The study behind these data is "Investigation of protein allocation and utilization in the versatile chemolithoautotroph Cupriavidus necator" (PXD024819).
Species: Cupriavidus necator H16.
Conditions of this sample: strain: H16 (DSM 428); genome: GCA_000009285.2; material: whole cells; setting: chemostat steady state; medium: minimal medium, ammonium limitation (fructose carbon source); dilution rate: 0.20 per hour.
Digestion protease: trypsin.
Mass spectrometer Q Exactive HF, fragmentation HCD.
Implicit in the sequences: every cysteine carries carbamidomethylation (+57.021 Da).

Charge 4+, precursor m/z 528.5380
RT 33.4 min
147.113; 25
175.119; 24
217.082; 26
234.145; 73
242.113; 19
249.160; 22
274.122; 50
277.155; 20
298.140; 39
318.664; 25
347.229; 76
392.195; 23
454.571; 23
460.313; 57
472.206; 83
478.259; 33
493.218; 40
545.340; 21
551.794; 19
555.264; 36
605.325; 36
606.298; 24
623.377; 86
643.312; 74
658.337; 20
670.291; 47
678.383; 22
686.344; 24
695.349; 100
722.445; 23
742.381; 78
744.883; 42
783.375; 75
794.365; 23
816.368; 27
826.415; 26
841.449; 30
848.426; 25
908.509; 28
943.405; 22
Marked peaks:
y1	147.11
y2	234.15
b3	242.11
internal YI-CO	249.16
internal YI	277.16
y3	347.23
y4	460.31
b9++	478.26
b10++	551.79
y5	623.38
b13-H2O++	686.34
b13++	695.35
y6	722.45
b14++	744.88
b15++	826.42
y8	908.51
Peptide call: PGSIKPHTHFTGEVYILSK (prob. 99%)
Chemical formula: C98H151N25O27; Error: +0.8 ppm; Explained intensity: 43%; Source protein: Elongation factor Tu (tuf1, Q0K5Z9); Protein positions: 298-316; Order taken from the database: P1-S3, I4-H9, G12-E13